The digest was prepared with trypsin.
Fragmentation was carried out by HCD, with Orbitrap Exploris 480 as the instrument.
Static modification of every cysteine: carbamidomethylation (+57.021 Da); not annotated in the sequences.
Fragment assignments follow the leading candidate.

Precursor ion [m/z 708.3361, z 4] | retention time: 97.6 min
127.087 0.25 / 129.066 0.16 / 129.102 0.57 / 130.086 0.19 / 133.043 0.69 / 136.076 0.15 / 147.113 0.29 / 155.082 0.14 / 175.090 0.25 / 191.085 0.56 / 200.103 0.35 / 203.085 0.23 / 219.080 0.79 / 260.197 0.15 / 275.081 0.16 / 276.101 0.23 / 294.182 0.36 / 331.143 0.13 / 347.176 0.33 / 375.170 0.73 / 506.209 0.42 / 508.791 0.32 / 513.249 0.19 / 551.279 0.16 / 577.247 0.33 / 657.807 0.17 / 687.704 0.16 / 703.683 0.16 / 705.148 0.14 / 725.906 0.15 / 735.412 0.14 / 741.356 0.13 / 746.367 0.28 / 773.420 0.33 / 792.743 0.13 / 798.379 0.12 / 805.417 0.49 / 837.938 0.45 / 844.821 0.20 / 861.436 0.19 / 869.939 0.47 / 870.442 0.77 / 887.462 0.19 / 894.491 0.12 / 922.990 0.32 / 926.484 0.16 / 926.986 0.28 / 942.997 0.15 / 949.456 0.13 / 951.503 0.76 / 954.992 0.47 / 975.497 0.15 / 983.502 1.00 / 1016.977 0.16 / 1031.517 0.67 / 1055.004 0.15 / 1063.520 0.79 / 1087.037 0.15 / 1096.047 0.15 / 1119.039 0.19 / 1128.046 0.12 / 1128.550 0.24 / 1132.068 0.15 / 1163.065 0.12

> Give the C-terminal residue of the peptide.
Residue: lysine (K).

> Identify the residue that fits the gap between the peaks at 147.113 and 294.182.
A gap of 147.069 fits phenylalanine (F), residue mass 147.068.

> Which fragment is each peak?
147.113 → y1
294.182 → y2
735.412 → y6
805.417 → y13++
869.939 → y14++
926.484 → y15++
954.992 → y16++
983.502 → y17++
1063.520 → y18++
1163.065 → y20++
219.080 → b2
276.101 → b3
375.170 → b4
506.209 → b5
577.247 → b6
129.102 → y1-H2O
130.086 → y1-NH3
773.420 → y13-CH4SO++
837.938 → y14-CH4SO++
922.990 → y16-CH4SO++
951.503 → y17-CH4SO++
1031.517 → y18-CH4SO++
1055.004 → y18-NH3++
1119.039 → y19-NH3++
155.082 → b2-CH4SO
513.249 → b6-CH4SO
191.085 → a2
347.176 → a4
129.066 → int AG
175.090 → int MA-CO
200.103 → int AQ
203.085 → int MA
275.081 → int CGG
331.143 → int MAQ
133.043 → imm. C(cam)
870.442 → y14++ iso1
926.986 → y15++ iso1

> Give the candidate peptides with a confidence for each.
  M(ox)AGVMAQCGGLECM(ox)LNRLAGIRDFK (very strong, 99%)

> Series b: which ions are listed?
b2, b3, b4, b5 and b6.

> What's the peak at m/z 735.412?
At m/z 735.412: y6, corresponding to the last 6 residues (GIRDFK), charge 1+.

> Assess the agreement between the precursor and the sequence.
The computed m/z is 708.3377; the error is therefore -2.2 ppm.

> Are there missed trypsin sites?
It contains 2, located after R17 and R22.